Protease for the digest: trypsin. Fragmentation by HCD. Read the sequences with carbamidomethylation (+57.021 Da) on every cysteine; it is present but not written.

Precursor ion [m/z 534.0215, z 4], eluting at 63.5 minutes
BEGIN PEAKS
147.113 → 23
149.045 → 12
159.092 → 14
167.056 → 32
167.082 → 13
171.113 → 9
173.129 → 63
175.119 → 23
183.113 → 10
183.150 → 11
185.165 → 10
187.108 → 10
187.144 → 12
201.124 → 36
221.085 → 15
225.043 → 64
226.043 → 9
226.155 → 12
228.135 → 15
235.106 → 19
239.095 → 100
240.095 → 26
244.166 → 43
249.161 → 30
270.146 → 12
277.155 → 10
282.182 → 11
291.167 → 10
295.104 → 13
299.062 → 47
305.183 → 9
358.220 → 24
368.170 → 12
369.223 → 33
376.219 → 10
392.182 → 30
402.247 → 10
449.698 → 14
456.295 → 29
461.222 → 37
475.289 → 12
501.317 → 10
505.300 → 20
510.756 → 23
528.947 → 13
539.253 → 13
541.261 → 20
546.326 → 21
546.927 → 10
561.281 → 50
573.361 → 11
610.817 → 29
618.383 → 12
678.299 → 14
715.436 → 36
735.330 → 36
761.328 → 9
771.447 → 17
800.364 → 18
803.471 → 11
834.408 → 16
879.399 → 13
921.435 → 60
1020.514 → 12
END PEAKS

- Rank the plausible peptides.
  YLDFFGGIVTVSVGHCHPK (0.99)

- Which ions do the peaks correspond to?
  921.435: y8
561.281: y10++
244.166: y2
461.222: y8++
735.330: y6
392.182: b3
249.161: a2
610.817: y11++
510.756: y9++
147.113: y1
541.261: y4
800.364: b7
834.408: y7
228.135: int GGI
539.253: b4
368.170: y6++
226.155: y2-H2O
1020.514: y9
277.155: b2

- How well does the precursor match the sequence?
  Calculated m/z 534.0201 implies an error of +2.6 ppm.

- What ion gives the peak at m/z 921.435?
  The peak at m/z 921.435 is the ion y8, which here means the last 8 residues (SVGHCHPK), charge 1+.